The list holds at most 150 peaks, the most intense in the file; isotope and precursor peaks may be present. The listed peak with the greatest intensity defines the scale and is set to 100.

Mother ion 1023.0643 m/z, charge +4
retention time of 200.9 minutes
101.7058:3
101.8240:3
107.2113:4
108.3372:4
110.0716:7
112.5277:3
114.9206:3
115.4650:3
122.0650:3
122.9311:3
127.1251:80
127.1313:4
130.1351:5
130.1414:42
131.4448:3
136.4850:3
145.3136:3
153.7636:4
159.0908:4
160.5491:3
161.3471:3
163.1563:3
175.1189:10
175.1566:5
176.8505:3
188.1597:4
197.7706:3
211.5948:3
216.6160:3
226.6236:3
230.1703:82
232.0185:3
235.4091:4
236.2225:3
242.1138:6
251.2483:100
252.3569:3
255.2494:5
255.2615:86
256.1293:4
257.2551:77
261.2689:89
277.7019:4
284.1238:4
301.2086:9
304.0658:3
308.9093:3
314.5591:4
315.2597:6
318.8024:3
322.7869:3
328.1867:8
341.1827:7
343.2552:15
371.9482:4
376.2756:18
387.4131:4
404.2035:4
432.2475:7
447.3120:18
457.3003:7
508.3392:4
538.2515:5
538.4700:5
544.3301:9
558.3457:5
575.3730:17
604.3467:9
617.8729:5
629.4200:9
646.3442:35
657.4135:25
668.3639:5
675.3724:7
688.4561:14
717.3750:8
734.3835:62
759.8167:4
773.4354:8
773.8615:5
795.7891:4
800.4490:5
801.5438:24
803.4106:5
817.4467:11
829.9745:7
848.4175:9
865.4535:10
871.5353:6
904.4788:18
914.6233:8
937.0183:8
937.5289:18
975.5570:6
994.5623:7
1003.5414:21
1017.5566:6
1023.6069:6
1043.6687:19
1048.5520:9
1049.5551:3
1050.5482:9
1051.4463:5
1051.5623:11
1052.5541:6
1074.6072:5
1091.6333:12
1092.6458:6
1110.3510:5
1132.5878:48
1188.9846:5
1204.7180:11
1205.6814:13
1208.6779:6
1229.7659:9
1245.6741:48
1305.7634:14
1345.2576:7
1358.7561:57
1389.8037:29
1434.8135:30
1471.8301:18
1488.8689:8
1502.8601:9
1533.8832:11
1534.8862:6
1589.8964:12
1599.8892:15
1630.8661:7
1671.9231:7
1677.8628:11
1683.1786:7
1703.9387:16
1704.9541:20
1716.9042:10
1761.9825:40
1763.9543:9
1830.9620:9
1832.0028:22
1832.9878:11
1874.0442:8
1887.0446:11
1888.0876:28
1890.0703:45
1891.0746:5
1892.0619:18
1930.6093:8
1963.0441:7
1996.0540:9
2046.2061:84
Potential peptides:
1. [TMT6plex]-AMVDAMK[TMT6plex]PGSVIVDLAAEAGGNVETIK[TMT6plex]PGELYR - 99%
Molecular formula: C172[13C]12H305N42[15N]3O54S2
Monoisotopic mass: 4088.2259 Da
Precursor mass error: +0.5 ppm
Share of listed intensity explained: 26%
Source protein: NAD(P) transhydrogenase, mitochondrial (MGAL_10B079845, A0A8B6HSX3)
Location: 324-356
Organism: Mytilus galloprovincialis
Measured neutral mass: 4088.228 Da
Residues the ladder does not order: V3-D4, P8-V11, V13-D14, L15-A19, G21-N22, P28-Y32
Assigned peaks: 175.1189 y1 +R, 734.3835 y6, 1091.6333 y7 +K[TMT6plex], 1204.7180 y8 +I, 1305.7634 y9 +T, 1434.8135 y10 +E, 1533.8832 y11 +V, 1704.9541 y13 +GN, 1761.9825 y14 +G, 301.2086 b1 +[TMT6plex]-A, 432.2475 b2 +M, 646.3442 b4 +VD, 717.3750 b5 +A, 848.4175 b6 +M, 1205.6814 b7 +K[TMT6plex], 773.4354 b11++, 829.9745 b12++ +I, 937.0183 b14++ +VD, 1074.6072 y7-NH3, 230.1703 intact tag, 127.1251 reporter, 127.1313 reporter, 130.1351 reporter, 130.1414 reporter, 1092.6458 y7 iso1, 1534.8862 y11 iso1

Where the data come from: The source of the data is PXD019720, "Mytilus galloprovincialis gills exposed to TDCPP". Material from Mytilus galloprovincialis was analysed. Sample conditions: run type: fraction series; material: gills; mixed conditions: control, solvent control (acetone) and TDCPP 10 µg/L at 7 and 28 days; extract: high pH reversed-phase peptide fraction; fraction: fraction 7. Proteins were proteolysed with trypsin. Acquired on LTQ Orbitrap Elite.